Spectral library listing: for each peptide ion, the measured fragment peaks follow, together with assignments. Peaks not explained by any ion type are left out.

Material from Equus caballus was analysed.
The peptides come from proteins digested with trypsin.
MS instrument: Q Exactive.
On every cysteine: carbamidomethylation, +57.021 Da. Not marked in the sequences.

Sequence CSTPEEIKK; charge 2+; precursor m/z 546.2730
(129.102,100) "y1-H2O"
(356.144,81) "internal PEE"
(133.043,58) "a1"
(743.427,52) "y6"
(220.074,44) "a2"
(331.106,39) "b3-H2O"
(227.102,37) "internal PE"
(130.086,34) "y1-NH3"
(275.207,31) "y2"
(147.112,30) "y1"
(469.228,27) "internal PEEI"
(230.059,22) "b2-H2O"
(248.069,21) "b2"
(199.107,21) "internal TP"
(349.116,17) "b3"
(457.191,16) "internal TPEE"
(517.333,15) "y4"
(242.185,13) "internal IK"
(388.290,12) "y3"
(102.055,12) "immonium E"
(372.217,11) "y6++"
(257.196,11) "y2-H2O"
(328.149,11) "internal TPE"
(844.472,10) "y7"
(931.504,9) "y8"
Confidence in the match: almost certain, 99%